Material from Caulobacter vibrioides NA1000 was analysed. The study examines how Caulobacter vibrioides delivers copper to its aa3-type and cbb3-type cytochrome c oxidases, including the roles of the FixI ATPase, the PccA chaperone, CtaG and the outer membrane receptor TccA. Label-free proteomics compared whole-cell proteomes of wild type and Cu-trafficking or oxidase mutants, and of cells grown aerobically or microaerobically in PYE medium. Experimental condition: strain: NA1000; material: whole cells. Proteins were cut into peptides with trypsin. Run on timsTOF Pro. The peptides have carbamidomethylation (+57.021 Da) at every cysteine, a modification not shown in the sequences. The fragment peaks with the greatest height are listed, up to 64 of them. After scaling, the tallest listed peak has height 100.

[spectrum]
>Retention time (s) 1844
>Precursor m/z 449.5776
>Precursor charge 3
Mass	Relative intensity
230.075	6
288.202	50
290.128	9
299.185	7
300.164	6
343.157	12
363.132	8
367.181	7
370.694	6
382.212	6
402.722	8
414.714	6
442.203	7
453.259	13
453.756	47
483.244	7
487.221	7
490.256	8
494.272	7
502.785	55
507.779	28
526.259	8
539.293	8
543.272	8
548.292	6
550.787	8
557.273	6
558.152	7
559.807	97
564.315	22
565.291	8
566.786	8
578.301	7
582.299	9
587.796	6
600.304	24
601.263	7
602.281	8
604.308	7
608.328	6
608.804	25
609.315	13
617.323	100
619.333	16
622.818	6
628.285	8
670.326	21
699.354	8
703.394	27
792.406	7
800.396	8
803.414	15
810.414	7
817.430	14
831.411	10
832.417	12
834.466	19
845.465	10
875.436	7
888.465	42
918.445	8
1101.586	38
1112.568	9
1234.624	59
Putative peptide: LDNVANRFELR - 99%
Mods: none
Elemental formula: C58H95N19O18
Calculated monoisotopic mass: 1345.7102 Da
Matched intensity: 50%
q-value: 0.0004
Species: Caulobacter vibrioides
Precursor neutral mass: 1345.711 Da
Peaks accounted for: y2 = 288.202; b3 = 343.157; y7++ = 453.259; y8-NH3++ = 494.272; y8++ = 502.785; y9++ = 559.807; y4 = 564.315; b10-NH3++ = 578.301; y10-NH3++ = 608.804; y10++ = 617.323; y5-NH3 = 703.394; y6-NH3 = 817.430; y6 = 834.466; y7-NH3 = 888.465; y9-NH3 = 1101.586